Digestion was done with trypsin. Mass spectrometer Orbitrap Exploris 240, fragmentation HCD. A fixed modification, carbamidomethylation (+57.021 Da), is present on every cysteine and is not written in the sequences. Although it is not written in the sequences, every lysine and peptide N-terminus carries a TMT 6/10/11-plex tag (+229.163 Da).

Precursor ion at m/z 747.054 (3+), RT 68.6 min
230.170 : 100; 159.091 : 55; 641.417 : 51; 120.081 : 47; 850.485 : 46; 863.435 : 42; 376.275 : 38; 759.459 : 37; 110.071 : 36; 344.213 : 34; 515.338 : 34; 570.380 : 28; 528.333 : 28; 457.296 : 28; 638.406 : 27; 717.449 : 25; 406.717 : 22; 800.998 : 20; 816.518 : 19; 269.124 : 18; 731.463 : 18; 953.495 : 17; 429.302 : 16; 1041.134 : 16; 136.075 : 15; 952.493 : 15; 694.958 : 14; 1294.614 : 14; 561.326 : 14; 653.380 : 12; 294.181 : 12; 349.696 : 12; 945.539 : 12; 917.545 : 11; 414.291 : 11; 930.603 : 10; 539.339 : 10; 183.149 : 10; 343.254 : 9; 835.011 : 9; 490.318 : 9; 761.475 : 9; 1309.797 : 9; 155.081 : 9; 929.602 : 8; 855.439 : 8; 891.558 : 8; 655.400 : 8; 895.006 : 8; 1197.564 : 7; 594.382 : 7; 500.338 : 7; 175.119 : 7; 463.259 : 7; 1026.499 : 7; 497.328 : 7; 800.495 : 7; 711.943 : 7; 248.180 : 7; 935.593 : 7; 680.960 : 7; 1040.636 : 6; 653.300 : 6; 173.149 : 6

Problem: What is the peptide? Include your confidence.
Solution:
- IATPFWPGNYPLNSNYR (confidence 99%)

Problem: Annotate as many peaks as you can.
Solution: imm. F = 120.08 | imm. Y = 136.08 | imm. W = 159.09 | y1 = 175.12 | tag ion = 230.17 | PGN internal = 269.12 | b1 = 343.25 | b2 = 414.29 | b3-H2O = 497.33 | b3 = 515.34 | b4-H2O = 594.38 | y5 = 653.30 | a5 = 731.46 | b5 = 759.46 | y7 = 863.44 | a6 = 917.55 | b6 = 945.54 | y8 = 1026.50 | y10 = 1197.56 | y11 = 1294.61
Looks chimeric with: NILFVITKPDVYK [z=3] - y1 = 376.28 | b2 = 457.30 | y2 = 539.34 | b3 = 570.38 | y3 = 638.41 | b4 = 717.45 | b5 = 816.52 | y5 = 850.49 | b6 = 929.60